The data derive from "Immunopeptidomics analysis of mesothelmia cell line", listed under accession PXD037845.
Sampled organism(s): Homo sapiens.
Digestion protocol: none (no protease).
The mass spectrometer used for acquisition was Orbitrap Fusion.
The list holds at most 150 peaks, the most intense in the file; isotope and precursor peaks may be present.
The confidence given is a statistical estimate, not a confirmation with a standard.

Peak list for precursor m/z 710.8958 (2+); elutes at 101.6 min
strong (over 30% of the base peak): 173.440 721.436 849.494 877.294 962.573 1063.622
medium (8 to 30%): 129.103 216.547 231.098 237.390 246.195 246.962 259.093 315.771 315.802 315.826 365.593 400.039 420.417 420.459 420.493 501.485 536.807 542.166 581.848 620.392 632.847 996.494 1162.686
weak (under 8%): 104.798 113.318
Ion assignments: 620.392 = y5 | 721.436 = y6 +T | 849.494 = y7 +Q | 962.573 = y8 +L | 1063.622 = y9 +T | 1162.686 = y10 +V | 581.848 = y10 2+ | 259.093 = b2 +EE | 231.098 = a2
Best hit: EEVTLQTGIKRF (0.99)
Elemental formula: C63H105N17O20; Calculated monoisotopic mass: 1419.7722 Da; Precursor error: +3.4 ppm; Share of listed intensity explained: 42%; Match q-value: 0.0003; Taxon: Homo sapiens